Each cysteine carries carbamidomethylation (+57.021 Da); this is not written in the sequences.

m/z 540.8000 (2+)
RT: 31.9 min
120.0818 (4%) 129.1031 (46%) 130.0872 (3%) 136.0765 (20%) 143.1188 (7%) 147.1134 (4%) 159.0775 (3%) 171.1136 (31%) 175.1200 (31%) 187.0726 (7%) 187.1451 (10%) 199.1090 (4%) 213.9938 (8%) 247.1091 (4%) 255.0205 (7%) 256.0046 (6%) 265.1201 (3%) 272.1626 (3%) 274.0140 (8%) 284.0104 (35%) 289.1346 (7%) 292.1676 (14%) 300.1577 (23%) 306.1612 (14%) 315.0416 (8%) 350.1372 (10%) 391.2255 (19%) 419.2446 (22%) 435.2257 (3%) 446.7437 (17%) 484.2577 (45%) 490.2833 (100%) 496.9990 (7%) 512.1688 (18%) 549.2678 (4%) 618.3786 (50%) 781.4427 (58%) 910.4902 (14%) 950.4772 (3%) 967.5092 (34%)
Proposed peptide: IGEYKAIMR (99%)
Mods: none | Molecular formula: C48H81N13O13S | Matched intensity: 74% | Observed mass: 1079.585 Da
Peak assignments: 136.0765: immonium Y; 143.1188: a(2); 159.0775: int GE-CO; 171.1136: b(2); 175.1200: y(1); 187.0726: int GE; 272.1626: a(3); 289.1346: y(2)-NH3; 292.1676: int YK; 300.1577: b(3); 306.1612: y(2); 350.1372: int GEY; 391.2255: y(6)++; 419.2446: y(3); 446.7437: y(7)-H2O++; 484.2577: y(8)++; 490.2833: y(4); 618.3786: y(5); 781.4427: y(6); 910.4902: y(7); 950.4772: y(8)-NH3; 967.5092: y(8)

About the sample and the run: Sample origin: Homo sapiens. The digestion used trypsin. How were the ions fragmented? By HCD.